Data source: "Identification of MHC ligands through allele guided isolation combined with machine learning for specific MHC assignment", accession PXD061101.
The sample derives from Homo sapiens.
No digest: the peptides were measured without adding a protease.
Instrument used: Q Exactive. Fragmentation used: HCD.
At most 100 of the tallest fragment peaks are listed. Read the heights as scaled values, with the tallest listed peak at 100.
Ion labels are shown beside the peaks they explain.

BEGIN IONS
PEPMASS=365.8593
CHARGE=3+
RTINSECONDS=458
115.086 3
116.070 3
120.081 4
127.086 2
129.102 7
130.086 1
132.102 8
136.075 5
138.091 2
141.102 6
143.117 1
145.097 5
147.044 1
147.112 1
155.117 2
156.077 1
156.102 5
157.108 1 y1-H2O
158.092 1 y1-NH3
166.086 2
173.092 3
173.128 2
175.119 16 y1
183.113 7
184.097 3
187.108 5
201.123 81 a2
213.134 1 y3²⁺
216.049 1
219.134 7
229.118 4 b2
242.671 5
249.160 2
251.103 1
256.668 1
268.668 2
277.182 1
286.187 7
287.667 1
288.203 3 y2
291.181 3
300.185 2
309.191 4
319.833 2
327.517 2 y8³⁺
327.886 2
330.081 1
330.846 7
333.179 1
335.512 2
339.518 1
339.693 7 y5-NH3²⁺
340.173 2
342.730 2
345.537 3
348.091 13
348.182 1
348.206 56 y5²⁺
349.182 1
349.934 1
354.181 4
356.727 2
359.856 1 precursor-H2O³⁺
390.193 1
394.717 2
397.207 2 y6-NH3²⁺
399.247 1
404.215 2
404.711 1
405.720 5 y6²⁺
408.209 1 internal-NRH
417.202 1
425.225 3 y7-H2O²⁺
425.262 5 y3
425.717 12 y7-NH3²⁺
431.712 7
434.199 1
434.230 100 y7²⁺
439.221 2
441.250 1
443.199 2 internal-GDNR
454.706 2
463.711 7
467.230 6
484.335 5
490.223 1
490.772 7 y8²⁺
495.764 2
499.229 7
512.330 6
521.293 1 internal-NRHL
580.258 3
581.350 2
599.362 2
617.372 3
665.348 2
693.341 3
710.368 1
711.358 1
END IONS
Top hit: DLGDNRHLR
Estimated confidence: near certain
PTMs: none
Formula: C44H74N18O15
Theoretical neutral mass: 1094.5581 Da
Explained intensity: 57%
Bond coverage: 7 of 8
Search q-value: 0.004
From protein: Reticulon-4 receptor-like 2 (RTN4RL2, Q86UN3)
Location: 112-120
Precursor neutral mass: 1094.556 Da
Residues whose order the peaks leave open: N5-R6